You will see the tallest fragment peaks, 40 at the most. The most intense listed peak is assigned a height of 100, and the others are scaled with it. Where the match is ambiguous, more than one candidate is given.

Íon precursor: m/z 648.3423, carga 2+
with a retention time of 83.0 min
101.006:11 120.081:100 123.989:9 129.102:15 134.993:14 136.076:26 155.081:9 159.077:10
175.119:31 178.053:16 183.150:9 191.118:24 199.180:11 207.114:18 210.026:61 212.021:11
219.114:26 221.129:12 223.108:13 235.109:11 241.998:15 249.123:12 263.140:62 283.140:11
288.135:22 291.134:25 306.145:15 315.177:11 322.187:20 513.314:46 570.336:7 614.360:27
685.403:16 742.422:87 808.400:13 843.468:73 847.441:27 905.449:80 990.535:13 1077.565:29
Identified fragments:
175.119,y1 +R
513.314,y5
614.360,y6 +T
685.403,y7 +A
742.422,y8 +G
843.468,y9 +T
990.535,y10 +F
1077.565,y11 +S
219.114,b2 +FA
306.145,b3 +S
288.135,b3-H2O
191.118,a2
159.077,int(AS)
207.114,int(SF-CO)
221.129,int(FT-CO)
235.109,int(SF)
249.123,int(FT)
120.081,imm. F
Peptide: FASFTGATPIAGR [firm, 99%]
Formula: C59H90N16O17 | Calculated mass: 1294.6670 Da | Neutral mass: 1294.670 Da | Residues the ladder does not order: F1-A2, P9-G12

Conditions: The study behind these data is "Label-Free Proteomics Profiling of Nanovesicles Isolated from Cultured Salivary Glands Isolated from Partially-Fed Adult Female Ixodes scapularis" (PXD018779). The sample analysed here came from Ixodes scapularis. Recorded for this sample: material: salivary gland extracellular vesicles; time: partially fed adult female, 24 hours ex vivo culture; medium: L15C300 vesicle-free medium; extract: sucrose gradient vesicle fraction. Digestion of the proteins employed trypsin. Instrument used: Q Exactive HF.